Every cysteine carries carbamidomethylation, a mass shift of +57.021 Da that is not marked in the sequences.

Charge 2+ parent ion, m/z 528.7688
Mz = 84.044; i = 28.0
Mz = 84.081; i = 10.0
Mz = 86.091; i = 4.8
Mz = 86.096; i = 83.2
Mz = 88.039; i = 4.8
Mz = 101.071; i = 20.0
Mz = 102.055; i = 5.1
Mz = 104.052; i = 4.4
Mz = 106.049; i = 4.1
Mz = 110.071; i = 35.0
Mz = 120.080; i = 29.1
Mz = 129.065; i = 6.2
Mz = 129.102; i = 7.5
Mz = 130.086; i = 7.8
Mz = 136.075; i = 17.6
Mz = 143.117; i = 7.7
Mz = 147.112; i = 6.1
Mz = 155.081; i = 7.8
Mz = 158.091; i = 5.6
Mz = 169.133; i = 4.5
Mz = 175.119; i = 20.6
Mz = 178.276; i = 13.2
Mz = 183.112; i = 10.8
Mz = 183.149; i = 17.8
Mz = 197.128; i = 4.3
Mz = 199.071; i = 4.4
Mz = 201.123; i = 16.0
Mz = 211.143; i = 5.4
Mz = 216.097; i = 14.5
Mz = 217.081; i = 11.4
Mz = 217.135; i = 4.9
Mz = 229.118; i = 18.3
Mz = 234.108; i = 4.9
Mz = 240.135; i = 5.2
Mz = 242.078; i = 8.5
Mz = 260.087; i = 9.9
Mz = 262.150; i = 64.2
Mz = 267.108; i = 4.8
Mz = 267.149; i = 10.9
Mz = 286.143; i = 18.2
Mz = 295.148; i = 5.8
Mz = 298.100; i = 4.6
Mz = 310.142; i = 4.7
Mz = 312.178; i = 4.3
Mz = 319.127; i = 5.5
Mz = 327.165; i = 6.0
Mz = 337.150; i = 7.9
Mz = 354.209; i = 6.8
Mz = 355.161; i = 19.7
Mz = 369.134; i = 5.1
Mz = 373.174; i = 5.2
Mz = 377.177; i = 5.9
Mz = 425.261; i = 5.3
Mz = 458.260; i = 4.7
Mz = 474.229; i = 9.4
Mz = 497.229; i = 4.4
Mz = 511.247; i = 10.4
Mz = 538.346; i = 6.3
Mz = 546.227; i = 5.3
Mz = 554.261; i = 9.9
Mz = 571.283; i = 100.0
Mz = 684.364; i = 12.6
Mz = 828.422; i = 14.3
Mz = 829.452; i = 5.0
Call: LDGSLPPDSR (prob. 99%)
Formula: C44H73N13O17 | Calculated mass: 1055.5247 Da | Share of listed intensity explained: 54% | Bond coverage: 8 of 9 | Protein: Basement membrane-specific heparan sulfate proteoglycan core protein (HSPG2, P98160) | Protein positions: 3611-3620 | Species: Homo sapiens | Order not shown by the fragments: L1-D2
Annotation: {"86.096": "imm(L/I)", "88.039": "imm(D)", "158.091": "y1-NH3", "175.119": "y1", "183.149": "int(LP-CO)", "201.123": "a2", "211.143": "int(LP)", "229.118": "b2", "242.078": "int(DGS-H2O)", "260.087": "int(DGS)", "262.150": "y2", "286.143": "b3", "355.161": "b4-H2O", "373.174": "b4", "377.177": "y3", "474.229": "y4", "554.261": "y5-NH3", "571.283": "y5", "684.364": "y6", "828.422": "y8"}

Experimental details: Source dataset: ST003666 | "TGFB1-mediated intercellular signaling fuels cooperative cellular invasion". Sample from Homo sapiens. Sample details: material: conditioned medium; strain: follower subpopulation. Proteins were proteolysed with trypsin. Precursors were fragmented using HCD; instrument: Thermo Orbitrap Fusion Lumos Tribrid.